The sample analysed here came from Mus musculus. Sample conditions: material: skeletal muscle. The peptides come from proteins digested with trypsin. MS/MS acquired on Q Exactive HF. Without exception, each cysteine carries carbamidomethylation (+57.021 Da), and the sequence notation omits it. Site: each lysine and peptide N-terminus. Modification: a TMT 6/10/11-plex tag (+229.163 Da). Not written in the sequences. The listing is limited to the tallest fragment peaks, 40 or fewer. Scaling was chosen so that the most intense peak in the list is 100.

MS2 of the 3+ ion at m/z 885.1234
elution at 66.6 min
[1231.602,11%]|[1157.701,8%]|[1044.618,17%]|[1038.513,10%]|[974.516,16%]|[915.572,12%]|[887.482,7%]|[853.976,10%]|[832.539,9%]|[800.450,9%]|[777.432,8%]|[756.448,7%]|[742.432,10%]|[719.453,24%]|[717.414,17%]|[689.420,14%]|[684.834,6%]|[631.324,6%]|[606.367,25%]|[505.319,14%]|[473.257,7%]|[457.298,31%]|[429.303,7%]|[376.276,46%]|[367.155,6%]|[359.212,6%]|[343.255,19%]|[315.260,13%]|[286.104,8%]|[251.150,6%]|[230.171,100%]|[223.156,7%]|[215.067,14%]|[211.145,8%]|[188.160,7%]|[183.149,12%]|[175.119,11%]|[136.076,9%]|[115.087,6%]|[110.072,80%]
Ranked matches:
#1 INPYM(ox)SSPCHIEM(ox)ILTEK (99%)
Modifications: oxidation on M5 and oxidation on M13 | Explained intensity: 80% | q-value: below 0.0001 | Measured neutral mass: 2652.348 Da | Order taken from the database: P3-Y4, M5-S7, P8-M13
Peak annotations: 110.072 imm(H); 136.076 imm(Y); 223.156 internal HI-CO; 230.171 whole tag; 251.150 internal HI; 315.260 a1; 343.255 b1; 376.276 y1; 429.303 a2; 457.298 b2; 505.319 y2; 606.367 y3; 689.420 a4; 717.414 b4; 719.453 y4; 800.450 b5-CH4SO; 832.539 y5; 887.482 b6-CH4SO; 915.572 y6-CH4SO; 974.516 b7-CH4SO; 1038.513 b7; 1044.618 y7-CH4SO; 1157.701 y8-CH4SO; 1231.602 b9-CH4SO